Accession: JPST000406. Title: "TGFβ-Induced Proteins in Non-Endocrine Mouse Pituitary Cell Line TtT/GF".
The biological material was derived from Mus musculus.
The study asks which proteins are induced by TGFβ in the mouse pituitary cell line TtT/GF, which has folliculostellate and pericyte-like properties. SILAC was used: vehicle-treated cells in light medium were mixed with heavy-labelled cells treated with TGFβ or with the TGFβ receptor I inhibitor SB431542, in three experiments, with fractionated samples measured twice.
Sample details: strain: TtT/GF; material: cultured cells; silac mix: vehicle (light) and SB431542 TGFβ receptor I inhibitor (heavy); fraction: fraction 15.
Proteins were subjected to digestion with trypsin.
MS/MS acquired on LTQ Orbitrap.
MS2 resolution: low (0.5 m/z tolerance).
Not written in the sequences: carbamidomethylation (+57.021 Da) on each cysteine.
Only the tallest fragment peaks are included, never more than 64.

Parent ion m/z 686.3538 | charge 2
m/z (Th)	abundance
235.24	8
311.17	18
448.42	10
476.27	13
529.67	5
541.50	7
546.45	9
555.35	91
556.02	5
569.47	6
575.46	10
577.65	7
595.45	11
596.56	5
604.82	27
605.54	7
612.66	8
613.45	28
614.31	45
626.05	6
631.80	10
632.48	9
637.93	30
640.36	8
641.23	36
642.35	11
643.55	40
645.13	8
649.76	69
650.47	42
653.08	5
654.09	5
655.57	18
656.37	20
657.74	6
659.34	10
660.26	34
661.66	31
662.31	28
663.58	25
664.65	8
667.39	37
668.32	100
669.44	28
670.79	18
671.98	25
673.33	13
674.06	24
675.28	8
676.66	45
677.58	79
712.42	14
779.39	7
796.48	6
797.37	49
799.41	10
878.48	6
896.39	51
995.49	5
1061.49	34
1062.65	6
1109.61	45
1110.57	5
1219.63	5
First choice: YVGGVVHSFDGTK[Label:13C(6)] - 99%
Share of listed intensity explained: 38% | Bond coverage: 9 of 12 | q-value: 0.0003 | Taxon: Mus musculus | Precursor neutral mass: 1370.693 Da
Identified fragments:
y11++	555.35
parent-H2O++	677.58
y8	896.39
y7	797.37
y11	1109.61
y6	660.26
b10	1061.49
y12++	604.82
y3	311.17
b7	712.42
b5	476.27
b8	799.41
b6	575.46
y11-H2O++	546.45
a2	235.24
y7-H2O	779.39
y8-H2O	878.48
b10 iso1	1062.65
y11 iso1	1110.57
y9	995.49
b12	1219.63